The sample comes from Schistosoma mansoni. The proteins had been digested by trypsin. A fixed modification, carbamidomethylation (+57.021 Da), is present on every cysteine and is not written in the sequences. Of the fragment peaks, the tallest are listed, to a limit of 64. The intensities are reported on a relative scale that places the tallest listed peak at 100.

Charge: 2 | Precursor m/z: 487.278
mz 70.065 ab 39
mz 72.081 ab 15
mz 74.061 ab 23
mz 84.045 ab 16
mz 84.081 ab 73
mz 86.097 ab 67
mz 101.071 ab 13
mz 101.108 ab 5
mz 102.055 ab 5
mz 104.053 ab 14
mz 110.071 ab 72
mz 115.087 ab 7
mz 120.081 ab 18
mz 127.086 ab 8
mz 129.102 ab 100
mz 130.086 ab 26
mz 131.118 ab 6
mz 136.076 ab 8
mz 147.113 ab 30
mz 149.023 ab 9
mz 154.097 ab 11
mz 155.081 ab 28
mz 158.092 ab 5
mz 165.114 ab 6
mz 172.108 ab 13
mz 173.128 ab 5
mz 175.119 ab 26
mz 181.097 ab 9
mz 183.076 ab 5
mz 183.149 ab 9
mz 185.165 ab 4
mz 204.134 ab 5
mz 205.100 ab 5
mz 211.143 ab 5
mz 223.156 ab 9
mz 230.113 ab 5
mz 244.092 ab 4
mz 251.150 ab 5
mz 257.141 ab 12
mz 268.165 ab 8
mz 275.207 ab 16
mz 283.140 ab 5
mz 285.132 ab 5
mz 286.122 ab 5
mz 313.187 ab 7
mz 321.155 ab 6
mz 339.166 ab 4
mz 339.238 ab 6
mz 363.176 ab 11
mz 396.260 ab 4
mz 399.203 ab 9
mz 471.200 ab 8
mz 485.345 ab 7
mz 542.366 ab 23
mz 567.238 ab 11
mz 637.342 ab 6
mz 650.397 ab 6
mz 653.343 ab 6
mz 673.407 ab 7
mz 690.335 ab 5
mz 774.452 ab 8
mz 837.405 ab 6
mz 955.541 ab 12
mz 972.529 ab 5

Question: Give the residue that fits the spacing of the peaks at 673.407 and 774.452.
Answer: Spacing 101.045 -> threonine (T), residue mass 101.048.

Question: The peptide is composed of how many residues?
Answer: A total of 9 residues.

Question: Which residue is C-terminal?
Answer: Lysine, written K.

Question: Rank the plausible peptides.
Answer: QATMGPLKK - 99%

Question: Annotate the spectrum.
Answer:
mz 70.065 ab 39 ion imm P
mz 72.081 ab 15 ion none
mz 74.061 ab 23 ion imm T
mz 84.045 ab 16 ion imm Q-17
mz 84.081 ab 73 ion imm K-17
mz 86.097 ab 67 ion imm L/I
mz 101.071 ab 13 ion a1
mz 101.108 ab 5 ion imm K
mz 102.055 ab 5 ion none
mz 104.053 ab 14 ion imm M
mz 110.071 ab 72 ion none
mz 115.087 ab 7 ion none
mz 120.081 ab 18 ion none
mz 127.086 ab 8 ion none
mz 129.102 ab 100 ion y1-18
mz 130.086 ab 26 ion y1-17
mz 131.118 ab 6 ion none
mz 136.076 ab 8 ion none
mz 147.113 ab 30 ion y1
mz 149.023 ab 9 ion none
mz 154.097 ab 11 ion none
mz 155.081 ab 28 ion none
mz 158.092 ab 5 ion none
mz 165.114 ab 6 ion none
mz 172.108 ab 13 ion a2
mz 173.128 ab 5 ion none
mz 175.119 ab 26 ion none
mz 181.097 ab 9 ion none
mz 183.076 ab 5 ion b2-17
mz 183.149 ab 9 ion none
mz 185.165 ab 4 ion none
mz 204.134 ab 5 ion none
mz 205.100 ab 5 ion none
mz 211.143 ab 5 ion none
mz 223.156 ab 9 ion none
mz 230.113 ab 5 ion none
mz 244.092 ab 4 ion none
mz 251.150 ab 5 ion none
mz 257.141 ab 12 ion none
mz 268.165 ab 8 ion GPL internal
mz 275.207 ab 16 ion y2
mz 283.140 ab 5 ion b3-18
mz 285.132 ab 5 ion none
mz 286.122 ab 5 ion MGP internal
mz 313.187 ab 7 ion none
mz 321.155 ab 6 ion none
mz 339.166 ab 4 ion none
mz 339.238 ab 6 ion PLK internal
mz 363.176 ab 11 ion none
mz 396.260 ab 4 ion GPLK internal
mz 399.203 ab 9 ion MGPL internal
mz 471.200 ab 8 ion b5-18
mz 485.345 ab 7 ion y4
mz 542.366 ab 23 ion y5
mz 567.238 ab 11 ion none
mz 637.342 ab 6 ion none
mz 650.397 ab 6 ion none
mz 653.343 ab 6 ion none
mz 673.407 ab 7 ion y6
mz 690.335 ab 5 ion none
mz 774.452 ab 8 ion y7
mz 837.405 ab 6 ion none
mz 955.541 ab 12 ion none
mz 972.529 ab 5 ion none